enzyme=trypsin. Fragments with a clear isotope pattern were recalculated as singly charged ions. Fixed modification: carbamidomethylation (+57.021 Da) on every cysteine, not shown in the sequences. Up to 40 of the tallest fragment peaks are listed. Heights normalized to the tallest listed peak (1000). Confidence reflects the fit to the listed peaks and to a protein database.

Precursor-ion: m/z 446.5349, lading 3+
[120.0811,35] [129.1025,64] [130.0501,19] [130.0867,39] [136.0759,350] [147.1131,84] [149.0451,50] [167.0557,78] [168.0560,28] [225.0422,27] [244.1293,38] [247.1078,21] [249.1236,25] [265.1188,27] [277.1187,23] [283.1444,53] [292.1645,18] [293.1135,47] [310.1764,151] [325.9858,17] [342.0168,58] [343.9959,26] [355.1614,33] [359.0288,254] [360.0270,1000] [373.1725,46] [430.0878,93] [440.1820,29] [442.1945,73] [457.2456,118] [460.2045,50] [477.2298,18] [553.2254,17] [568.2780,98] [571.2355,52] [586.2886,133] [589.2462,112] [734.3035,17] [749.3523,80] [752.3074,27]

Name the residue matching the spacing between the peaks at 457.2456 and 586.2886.
The step is 129.0430; glutamate (E) has residue mass 129.0426 and matches it.

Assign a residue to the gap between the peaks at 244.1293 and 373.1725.
Spacing 129.0432 -> glutamate (E), residue mass 129.0426.

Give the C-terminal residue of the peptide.
Lysine, symbol K.

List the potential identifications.
KDESEYEFYK - near certain, 99%

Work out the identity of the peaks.
120.08 [F immonium], 129.10 [y1-H2O], 130.09 [y1-NH3], 136.08 [Y immonium], 147.11 [y1], 244.13 [b2], 249.12 [EF-CO internal], 265.12 [EY-CO internal], 277.12 [EF internal], 292.16 [y2-H2O], 293.11 [EY internal], 310.18 [y2], 355.16 [b3-H2O], 373.17 [b3], 440.18 [YEF internal], 442.19 [b4-H2O], 457.25 [y3], 460.20 [b4], 568.28 [y4-H2O], 571.24 [b5-H2O], 586.29 [y4], 589.25 [b5], 734.30 [b6-H2O], 749.35 [y5], 752.31 [b6]

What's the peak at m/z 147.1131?
m/z: 147.1131 | Ion: y1 | Description: the last residue (K), charge 1+

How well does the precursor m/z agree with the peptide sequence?
The calculated m/z comes out at 446.5347, for an error of +0.4 ppm.